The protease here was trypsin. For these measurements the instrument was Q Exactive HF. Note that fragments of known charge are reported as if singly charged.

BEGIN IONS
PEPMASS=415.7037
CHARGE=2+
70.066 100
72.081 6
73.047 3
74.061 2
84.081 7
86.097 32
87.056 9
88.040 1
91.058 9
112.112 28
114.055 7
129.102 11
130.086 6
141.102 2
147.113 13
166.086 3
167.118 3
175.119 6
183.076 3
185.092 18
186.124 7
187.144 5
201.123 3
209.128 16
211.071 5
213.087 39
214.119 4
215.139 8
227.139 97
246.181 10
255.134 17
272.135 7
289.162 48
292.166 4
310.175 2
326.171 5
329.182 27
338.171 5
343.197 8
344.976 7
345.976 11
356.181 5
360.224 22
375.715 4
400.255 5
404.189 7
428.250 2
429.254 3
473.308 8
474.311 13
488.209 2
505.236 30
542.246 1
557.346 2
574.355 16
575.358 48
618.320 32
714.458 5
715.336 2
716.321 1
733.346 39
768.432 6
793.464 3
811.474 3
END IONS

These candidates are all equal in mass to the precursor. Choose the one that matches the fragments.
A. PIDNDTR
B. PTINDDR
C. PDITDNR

Answer: C
Compare the matched b and y ions: 4 for A, 2 for B and 9 for C.

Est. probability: 0.99
Identified fragments:
| m/z | ion |
|---|---|
| 175.119 | y1 |
| 289.162 | y2 |
| 404.189 | y3 |
| 505.236 | y4 |
| 618.320 | y5 |
| 733.346 | y6 |
| 213.087 | b2 |
| 326.171 | b3 |
| 542.246 | b5 |
| 272.135 | y2-NH3 |
| 488.209 | y4-NH3 |
| 715.336 | y6-H2O |
| 716.321 | y6-NH3 |
| 185.092 | a2 |
| 187.144 | int(IT-CO) |
| 215.139 | int(IT) |
| 70.066 | imm P |
| 74.061 | imm T |
| 86.097 | imm L/I |
| 87.056 | imm N |
| 88.040 | imm D |